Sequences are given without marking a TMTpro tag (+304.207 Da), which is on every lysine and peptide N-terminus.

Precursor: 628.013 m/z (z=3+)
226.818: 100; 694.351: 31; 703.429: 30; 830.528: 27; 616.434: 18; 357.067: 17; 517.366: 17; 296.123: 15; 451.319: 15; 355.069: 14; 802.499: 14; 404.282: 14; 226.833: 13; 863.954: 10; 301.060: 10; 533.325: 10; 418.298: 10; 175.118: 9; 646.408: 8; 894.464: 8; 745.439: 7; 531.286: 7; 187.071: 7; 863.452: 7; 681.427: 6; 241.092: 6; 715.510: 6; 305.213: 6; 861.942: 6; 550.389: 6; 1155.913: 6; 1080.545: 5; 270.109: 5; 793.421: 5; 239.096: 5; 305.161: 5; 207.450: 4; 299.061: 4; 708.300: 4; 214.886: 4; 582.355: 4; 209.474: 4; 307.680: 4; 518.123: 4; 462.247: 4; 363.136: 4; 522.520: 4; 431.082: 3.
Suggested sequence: LDLGVGETVYGLGER
Confidence in the match: confident
Other candidates: none
PTMs: only the fixed ones; Theoretical neutral mass: 1881.0168 Da; Backbone bonds with an ion: 10 of 14; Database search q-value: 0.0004; Precursor neutral mass: 1881.017 Da
Identified fragments: y1+ at 175.12 | tag ion at 305.21 | b1+ at 418.30 | y5+ at 531.29 | b2+ at 533.33 | b3+ at 646.41 | y6+ at 694.35 | b4+ at 703.43 | y7+ at 793.42 | b5+ at 802.50 | y8+ at 894.46

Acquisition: The protein sample was treated with trypsin for digestion. Mass spectrometer used: Orbitrap Fusion Lumos.